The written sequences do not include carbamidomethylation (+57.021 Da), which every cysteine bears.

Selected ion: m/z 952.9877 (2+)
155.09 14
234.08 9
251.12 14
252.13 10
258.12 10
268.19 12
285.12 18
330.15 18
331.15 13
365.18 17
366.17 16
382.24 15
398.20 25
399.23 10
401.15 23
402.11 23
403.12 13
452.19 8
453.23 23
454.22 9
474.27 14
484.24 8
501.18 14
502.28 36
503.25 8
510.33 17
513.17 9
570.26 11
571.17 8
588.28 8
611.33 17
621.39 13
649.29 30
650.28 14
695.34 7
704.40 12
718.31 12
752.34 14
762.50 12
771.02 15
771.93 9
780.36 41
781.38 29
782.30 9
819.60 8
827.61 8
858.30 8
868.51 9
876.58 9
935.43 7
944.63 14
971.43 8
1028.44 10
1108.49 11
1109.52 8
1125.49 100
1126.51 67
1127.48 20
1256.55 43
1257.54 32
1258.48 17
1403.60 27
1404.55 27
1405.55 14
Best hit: K(+8)DIHFMPCSGLTGANIK(+8)
Estimated probability: 50%
Also possible: K(+8)DIHFMPCSGLTGANLK(+8) (prob. 50%)
I/L variants: identical fragment masses.
Peak annotations (first sequence): y(1) (155.09) | b(2)-H2O (234.08) | y(2)-NH3 (251.12) | b(2) (252.13) | y(2) (268.19) | b(3) (365.18) | y(3) (382.24) | y(4) (453.23) | y(4)+i (454.22) | a(4) (474.27) | b(4)-H2O (484.24) | b(4) (502.28) | b(4)+i (503.25) | y(5) (510.33) | y(6) (611.33) | a(5) (621.39) | b(5) (649.29) | b(5)+i (650.28) | a(6) (752.34) | y(14)^2 (771.02) | b(6) (780.36) | y(8) (781.38) | y(8)+i (782.30) | y(15)^2 (827.61) | y(9) (868.51) | y(10) (1028.44) | y(11)-NH3 (1108.49) | y(11)-NH3+i (1109.52) | y(11) (1125.49) | y(11)+i (1126.51) | y(12) (1256.55) | y(12)+i (1257.54) | y(13) (1403.60) | y(13)+i (1404.55)

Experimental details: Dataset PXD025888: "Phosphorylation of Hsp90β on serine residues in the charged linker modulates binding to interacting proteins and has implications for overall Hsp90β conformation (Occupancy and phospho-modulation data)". The sample derives from Homo sapiens. Spectra from Orbitrap Fusion. Fragment m/z values are accurate only to about 0.5.